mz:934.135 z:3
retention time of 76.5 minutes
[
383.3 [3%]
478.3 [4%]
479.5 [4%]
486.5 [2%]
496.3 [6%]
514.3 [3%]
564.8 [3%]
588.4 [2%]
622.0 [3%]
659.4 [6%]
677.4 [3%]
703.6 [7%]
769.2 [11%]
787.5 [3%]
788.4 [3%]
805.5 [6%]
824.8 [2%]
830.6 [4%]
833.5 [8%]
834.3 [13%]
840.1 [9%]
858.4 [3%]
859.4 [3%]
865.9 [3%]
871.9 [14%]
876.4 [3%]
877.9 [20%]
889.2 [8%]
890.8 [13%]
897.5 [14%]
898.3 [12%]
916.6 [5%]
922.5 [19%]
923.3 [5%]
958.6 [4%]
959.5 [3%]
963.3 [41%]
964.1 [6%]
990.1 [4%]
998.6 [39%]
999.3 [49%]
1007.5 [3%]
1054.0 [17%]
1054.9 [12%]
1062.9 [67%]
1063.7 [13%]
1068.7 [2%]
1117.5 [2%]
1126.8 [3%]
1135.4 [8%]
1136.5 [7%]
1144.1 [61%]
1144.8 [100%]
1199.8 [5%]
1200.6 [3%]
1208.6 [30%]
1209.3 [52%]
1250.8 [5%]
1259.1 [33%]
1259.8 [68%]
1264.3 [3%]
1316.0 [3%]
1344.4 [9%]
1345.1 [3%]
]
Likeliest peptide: LGLTEYQAMQEMYNGIKEIIQAEK (99%)
Mods: none
Chemical formula: C123H198N30O40S2
Calculated mass: 2799.3823 Da
Intensity explained: 50%
Bonds covered: 16 of 23
Precursor neutral mass: 2799.383 Da
Labelled peaks: b5-H2O = 496.3 | b5 = 514.3 | y5 = 588.4 | y11(2+) = 622.0 | b6-H2O = 659.4 | b6 = 677.4 | y12(2+) = 703.6 | y13(2+) = 769.2 | b7-H2O = 787.5 | b7-NH3 = 788.4 | b7 = 805.5 | y7 = 830.6 | y14(2+) = 833.5 | y21(3+) = 840.1 | b8-H2O = 858.4 | b8 = 876.4 | y22(3+) = 877.9 | y15(2+) = 897.5 | y8 = 958.6 | y8+i = 959.5 | y16(2+) = 963.3 | y17(2+) = 998.6 | b9 = 1007.5 | y18-NH3(2+) or y18-H2O(2+) = 1054.0 | y18(2+) = 1062.9 | b10-H2O = 1117.5 | b10 = 1135.4 | b10+i = 1136.5 | y19(2+) = 1144.1 | y20(2+) = 1208.6 | y21(2+) = 1259.1 | y23(2+) = 1344.4

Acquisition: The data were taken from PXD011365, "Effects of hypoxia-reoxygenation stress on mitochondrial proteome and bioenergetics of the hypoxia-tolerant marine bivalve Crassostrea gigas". Sample species: Magallana gigas. Sample details: material: gill mitochondria. The proteins were cleaved with trypsin. The fragments were produced by CID. Fragment tolerance: 0.5 m/z.